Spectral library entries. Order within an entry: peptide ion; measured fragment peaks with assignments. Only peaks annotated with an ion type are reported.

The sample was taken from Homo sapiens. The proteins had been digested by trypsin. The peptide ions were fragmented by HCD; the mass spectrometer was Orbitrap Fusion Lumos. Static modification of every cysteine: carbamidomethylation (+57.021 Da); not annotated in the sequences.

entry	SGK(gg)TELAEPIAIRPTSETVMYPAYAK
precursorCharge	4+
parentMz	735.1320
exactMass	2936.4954
m/z, Rel. Int., Annotation
1004.534, 1.00, y18++
549.304, 0.86, y5
899.467, 0.75, y16++
843.407, 0.64, y7
930.453, 0.46, b8
712.368, 0.43, y6
183.149, 0.26, internal PI-CO
801.412, 0.24, b7
670.362, 0.22, y18+++ iso1
617.294, 0.22, b5
730.379, 0.20, b6
990.013, 0.20, b18-NH3++
998.520, 0.19, b18++
864.452, 0.18, y15++ iso1
912.443, 0.16, b8-H2O
387.203, 0.16, b3
670.022, 0.13, y18+++
863.950, 0.13, y15++
392.203, 0.12, b7-H2O++
514.259, 0.11, b9++
989.521, 0.10, b18-H2O++
332.161, 0.10, internal YPA
381.216, 0.10, y3
211.144, 0.09, internal PI
956.019, 0.09, y17++
218.150, 0.07, y2
END
How sure: 99%

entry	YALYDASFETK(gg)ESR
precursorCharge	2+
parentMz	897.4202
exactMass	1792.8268
m/z, Rel. Int., Annotation
1283.586, 1.00, y10
1168.560, 0.69, y9
1446.655, 0.66, y11
1097.524, 0.53, y8
235.108, 0.52, b2
1010.495, 0.39, y7
348.193, 0.29, b3
734.373, 0.26, y5
863.422, 0.26, y6
207.113, 0.25, a2
723.833, 0.17, y11++
END
How sure: 99%